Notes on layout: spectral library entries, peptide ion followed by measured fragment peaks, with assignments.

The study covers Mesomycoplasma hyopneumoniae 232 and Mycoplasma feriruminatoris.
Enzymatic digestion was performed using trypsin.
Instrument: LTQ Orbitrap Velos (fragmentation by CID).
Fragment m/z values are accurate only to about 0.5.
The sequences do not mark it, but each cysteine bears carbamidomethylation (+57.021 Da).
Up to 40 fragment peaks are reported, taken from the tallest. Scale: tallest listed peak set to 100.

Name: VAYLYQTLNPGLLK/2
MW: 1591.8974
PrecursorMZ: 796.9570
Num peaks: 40
289.1 10
334.2 14 b3
348.2 8
419.4 15 a4
447.3 18 b4
527.4 99 y5
528.4 8 y5 M+1
565.4 8
582.4 11 a5
610.4 24 b5
641.5 100 y6
702.9 11
711.9 12 y12^2
738.5 22 b6
754.6 56 y7
755.6 10 y7 M+1
806.6 9
821.5 8 b7-18
839.5 16 b7
853.6 9
855.6 82 y8
934.5 25 b8-18
935.6 8
952.5 36 b8
953.7 8 b8 M+1
965.7 14 y9-18
966.7 20 y9-17
983.7 76 y9
984.6 16 y9 M+1
1048.6 17 b9-18
1049.6 18 b9-17
1050.6 9 b9-17 M+1
1066.7 41 b9
1067.7 8 b9 M+1
1128.8 12 y10-18
1146.7 74 y10
1147.7 15 y10 M+1
1259.9 16 y11
1333.8 10 b12
1447.0 9 b13
Conf.: 99%

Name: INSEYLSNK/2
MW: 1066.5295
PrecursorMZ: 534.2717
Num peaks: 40
211.1 12 b2-17
228.1 24 b2
315.2 8 b3
348.3 29 y3
399.2 8
409.3 6
411.7 8 y7-18^2
427.3 9 b4-17
431.8 24
440.6 23
444.3 6
461.3 26 y4
468.9 14 y8-18^2
507.7 6
508.3 5
567.4 6
589.3 6 b5-18
590.3 9 b5-17
607.4 7
624.4 47 y5
625.4 13 y5 M+1
638.4 7
639.5 6
702.4 5 b6-18
703.4 9 b6-17
720.4 6 b6
751.5 6
752.5 7
753.5 22 y6
754.5 7 y6 M+1
822.5 21 y7-18
823.6 8 y7-18 M+1
840.5 100 y7
841.5 35 y7 M+1
880.5 6
919.5 5
936.5 9 y8-18
937.6 7
954.6 23 y8
955.5 10 y8 M+1
Conf.: 99%

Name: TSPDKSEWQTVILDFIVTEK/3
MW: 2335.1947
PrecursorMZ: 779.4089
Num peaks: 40
377.2 18 y3
428.3 17
476.3 19 y4
527.1 23
572.0 32 b10-18^2
589.5 20 y5
607.6 19
621.4 40
630.6 53 b11^2
669.4 22
677.9 18 b12-18^2
688.2 20
710.9 46
712.7 18
716.8 23
734.9 51
736.5 24 y6
743.6 40 b13^2
746.3 17
752.6 17
801.2 19 b14^2
851.5 62 y7
852.6 26 y7 M+1
881.6 26
890.5 18
931.4 19 b8 or b16^2
964.7 73 y8
965.7 24 y8 M+1
972.1 32
980.8 80 b17^2
981.6 18
1031.3 22 b18^2
1065.9 38
1074.9 57 y18^2
1077.7 100 y9
1078.7 42 y9 M+1
1096.0 22 b19^2
1121.7 17
1122.7 19
1176.8 17 y10
Conf.: 99%

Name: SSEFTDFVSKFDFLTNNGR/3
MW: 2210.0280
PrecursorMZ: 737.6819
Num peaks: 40
460.3 28 y4
561.3 100 y5
562.3 20 y5 M+1
606.5 15 y10^2
650.0 33 y11^2
668.3 11
674.3 39 y6
675.4 12 y6 M+1
678.4 9
695.6 10
696.4 16
699.5 17 y12^2
769.5 21 b13^2
773.2 20 y13^2
774.0 10
803.5 11
808.1 9
817.1 10
821.4 29 y7
822.5 16 y7 M+1
826.1 34 b14^2
827.0 10
830.7 30 y14^2
872.1 17
873.0 11
876.6 21 b15^2
878.4 9
881.2 43 y15^2
882.1 17
913.4 15 b8
936.5 17 y8
937.6 13
945.8 20
946.5 12
954.8 50 y16^2
955.6 15
958.7 17
1010.3 13
1019.2 28 y17^2 or b18^2
1020.1 8
Conf.: 99%